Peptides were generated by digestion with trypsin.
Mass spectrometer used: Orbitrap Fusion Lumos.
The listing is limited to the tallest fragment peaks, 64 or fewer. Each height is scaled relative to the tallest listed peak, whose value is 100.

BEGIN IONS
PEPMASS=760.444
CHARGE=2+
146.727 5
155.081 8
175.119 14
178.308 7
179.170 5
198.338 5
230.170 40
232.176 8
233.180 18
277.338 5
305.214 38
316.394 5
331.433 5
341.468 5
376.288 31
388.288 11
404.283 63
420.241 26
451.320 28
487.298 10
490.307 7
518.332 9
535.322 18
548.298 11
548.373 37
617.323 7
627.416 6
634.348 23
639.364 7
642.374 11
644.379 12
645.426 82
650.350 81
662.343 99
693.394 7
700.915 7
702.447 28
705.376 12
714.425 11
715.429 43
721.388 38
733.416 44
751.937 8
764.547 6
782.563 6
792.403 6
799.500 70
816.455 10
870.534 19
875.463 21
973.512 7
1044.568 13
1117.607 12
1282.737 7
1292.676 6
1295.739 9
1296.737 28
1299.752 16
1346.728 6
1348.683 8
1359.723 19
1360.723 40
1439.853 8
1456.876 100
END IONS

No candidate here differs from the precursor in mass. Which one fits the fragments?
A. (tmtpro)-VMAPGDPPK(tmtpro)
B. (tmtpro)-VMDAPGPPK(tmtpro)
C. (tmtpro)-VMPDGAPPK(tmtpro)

B.

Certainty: 0.99
Fragment assignments: intact tag 305.214; a1 376.288; b1 404.283; y1 451.320; b2 535.322; y2 548.373; y3-H2O 627.416; y3 645.426; b3 650.350; a4 693.394; y4 702.447; b4 721.388; precursor-NH3++ 751.937; y5 799.500; y6 870.534; b6 875.463